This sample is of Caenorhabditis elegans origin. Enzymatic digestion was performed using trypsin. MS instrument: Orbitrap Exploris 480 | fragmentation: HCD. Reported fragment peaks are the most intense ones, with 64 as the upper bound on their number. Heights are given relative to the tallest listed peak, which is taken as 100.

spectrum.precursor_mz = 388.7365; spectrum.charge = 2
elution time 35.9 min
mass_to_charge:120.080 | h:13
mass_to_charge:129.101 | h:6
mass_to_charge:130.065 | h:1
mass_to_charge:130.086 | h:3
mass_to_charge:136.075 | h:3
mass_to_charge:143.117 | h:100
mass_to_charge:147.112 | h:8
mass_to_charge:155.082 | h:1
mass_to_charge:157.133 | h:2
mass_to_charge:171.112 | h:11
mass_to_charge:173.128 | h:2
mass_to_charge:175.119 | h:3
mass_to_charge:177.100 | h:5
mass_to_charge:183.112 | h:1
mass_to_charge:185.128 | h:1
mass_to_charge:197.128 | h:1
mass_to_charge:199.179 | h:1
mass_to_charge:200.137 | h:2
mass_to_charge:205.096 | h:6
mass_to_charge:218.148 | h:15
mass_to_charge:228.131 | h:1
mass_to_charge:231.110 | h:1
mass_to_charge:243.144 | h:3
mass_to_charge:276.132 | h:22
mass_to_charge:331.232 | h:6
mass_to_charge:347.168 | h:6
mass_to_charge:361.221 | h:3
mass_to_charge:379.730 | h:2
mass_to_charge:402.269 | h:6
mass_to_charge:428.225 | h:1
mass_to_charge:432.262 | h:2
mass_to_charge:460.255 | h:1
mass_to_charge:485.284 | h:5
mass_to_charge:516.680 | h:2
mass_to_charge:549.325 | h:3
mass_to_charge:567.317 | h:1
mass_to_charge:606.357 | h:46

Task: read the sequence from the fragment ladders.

Charge 2+ and m/z 388.7365 put the neutral mass of the precursor at 775.458 Da.

y ions: C-terminus first, starting mass water plus a proton (19.018):
y1 147.112: +128.094 = K
y2 218.148: +71.036 = A
y3 331.232: +113.084 = L/I
y4 402.269: +71.037 = A
y6 606.357: +204.088 = a mass that would fit F + G
Difference between MH+ and the last y ion: 170.11 = a mass that would fit A + V, or G + L/I

Start at 1.007 (a proton) and follow the b series from the N-terminus:
b2 171.112: +170.105 = a mass that would fit A + V, or G + L/I
b3 228.131: +57.019 = G

Given the precursor mass, the b ion at 228.131 and the y ion at 402.269 break bonds that are 147.07 apart: F

These steps get as far as (170.105 Da)GFALAK, leaving the gaps open. Each L may be isoleucine.

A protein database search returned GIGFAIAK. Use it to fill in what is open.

170.105 Da is GI, whose residues add up to 170.106.
Whole peptide: calculated 775.459 Da, measured 775.458.

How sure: 0.98
Fragment assignments: 120.080 -> immonium F | 129.101 -> y1-18 | 130.086 -> y1-17 | 143.117 -> a2 | 147.112 -> y1 | 157.133 -> internal AI-28 | 171.112 -> b2 | 177.100 -> internal GF-28 | 185.128 -> internal AI | 200.137 -> a3 | 205.096 -> internal GF | 218.148 -> y2 | 228.131 -> b3 | 276.132 -> internal GFA | 331.232 -> y3 | 379.730 -> precursor-18^2 | 402.269 -> y4 | 428.225 -> b5-18 | 606.357 -> y6